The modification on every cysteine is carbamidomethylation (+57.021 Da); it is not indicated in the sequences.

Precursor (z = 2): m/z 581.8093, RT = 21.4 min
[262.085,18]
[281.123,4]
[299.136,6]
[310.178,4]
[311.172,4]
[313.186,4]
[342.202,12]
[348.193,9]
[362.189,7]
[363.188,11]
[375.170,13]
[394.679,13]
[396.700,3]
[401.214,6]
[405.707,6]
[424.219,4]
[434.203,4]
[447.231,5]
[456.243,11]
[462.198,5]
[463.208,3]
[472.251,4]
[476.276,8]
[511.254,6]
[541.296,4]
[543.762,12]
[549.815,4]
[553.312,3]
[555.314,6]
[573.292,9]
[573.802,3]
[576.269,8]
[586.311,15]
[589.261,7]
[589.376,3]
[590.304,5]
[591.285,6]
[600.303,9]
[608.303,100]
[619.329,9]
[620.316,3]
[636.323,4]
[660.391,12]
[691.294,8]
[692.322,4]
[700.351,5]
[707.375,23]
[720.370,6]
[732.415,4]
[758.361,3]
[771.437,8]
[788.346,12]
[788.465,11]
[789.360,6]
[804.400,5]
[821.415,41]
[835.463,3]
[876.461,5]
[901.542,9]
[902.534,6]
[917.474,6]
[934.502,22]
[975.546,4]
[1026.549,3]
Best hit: M[+15.9949]NIQAILSEK (tentative) or M[+15.9949]NIQALLSEK (tentative)
I/L variants: identical fragment masses.
Neutral mass: 1161.604 Da
Matched peaks for the first candidate:
262.085	b2
375.170	b3
660.391	y6
788.465	y7
363.188	y3
901.542	y8
573.292	parent-17^2
771.437	y7-17
476.276	y4
311.172	b3-64
549.815	parent-64^2

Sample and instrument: Enzyme used for proteolysis: trypsin. Fragmentation by HCD; spectra measured on Orbitrap Exploris 480.